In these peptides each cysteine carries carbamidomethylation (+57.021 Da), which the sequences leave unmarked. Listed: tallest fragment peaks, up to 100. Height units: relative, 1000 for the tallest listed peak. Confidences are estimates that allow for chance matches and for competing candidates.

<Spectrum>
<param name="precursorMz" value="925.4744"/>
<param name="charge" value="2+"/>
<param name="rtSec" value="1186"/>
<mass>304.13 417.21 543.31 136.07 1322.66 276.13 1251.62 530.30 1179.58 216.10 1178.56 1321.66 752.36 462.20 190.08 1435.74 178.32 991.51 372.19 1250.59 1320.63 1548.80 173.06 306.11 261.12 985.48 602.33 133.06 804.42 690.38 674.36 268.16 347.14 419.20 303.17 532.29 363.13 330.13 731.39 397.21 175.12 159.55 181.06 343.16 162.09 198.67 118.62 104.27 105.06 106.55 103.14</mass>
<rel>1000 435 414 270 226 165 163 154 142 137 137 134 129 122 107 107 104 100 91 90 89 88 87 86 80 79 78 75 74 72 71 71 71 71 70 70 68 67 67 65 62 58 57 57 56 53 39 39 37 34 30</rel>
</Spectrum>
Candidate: [+26.0157]-YNIIAASTWNFPAVEK, weak, 40%
Precursor neutral mass: 1848.934 Da
Matched peaks:
y5 543.31
y6 690.38
y7 804.42
b2 304.13
b3 417.21
b4 530.30
a1 162.09
a2 276.13
int PAV 268.16
Imm-Y 136.07

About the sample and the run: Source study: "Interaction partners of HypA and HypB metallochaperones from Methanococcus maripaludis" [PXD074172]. Organism of origin: Methanococcus maripaludis. The sample: material: Strep-Tactin affinity-purified protein complexes. Protein cleavage by trypsin. Spectrometer: Orbitrap Fusion Lumos.